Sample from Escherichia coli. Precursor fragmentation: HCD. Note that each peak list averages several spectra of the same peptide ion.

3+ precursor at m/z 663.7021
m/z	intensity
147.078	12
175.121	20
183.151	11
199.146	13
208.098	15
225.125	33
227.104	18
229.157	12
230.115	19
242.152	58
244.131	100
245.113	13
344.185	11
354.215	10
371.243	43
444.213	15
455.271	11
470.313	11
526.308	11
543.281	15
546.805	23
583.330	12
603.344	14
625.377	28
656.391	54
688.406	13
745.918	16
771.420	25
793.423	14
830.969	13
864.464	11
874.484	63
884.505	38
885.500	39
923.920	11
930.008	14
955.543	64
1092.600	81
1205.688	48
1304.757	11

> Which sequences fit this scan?
LQSGIDAVLHALDWVPVR 0.99

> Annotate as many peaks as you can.
1092.600 is y9; 955.543 is y8; 874.484 is y16 2+; 242.152 is b2; 656.391 is y5; 1205.688 is y10; 371.243 is y3; 885.500 is y7 isotope; 884.505 is y7; 225.125 is b2-NH3; 771.420 is y6; 546.805 is y9 2+; 175.121 is y1; 745.918 is y13 2+; 930.008 is y17-NH3 2+; 603.344 is y10 2+; 830.969 is y15 2+; 688.406 is y12 2+; 583.330 is y16 3+; 470.313 is y4; 1304.757 is y11; 354.215 is y3-NH3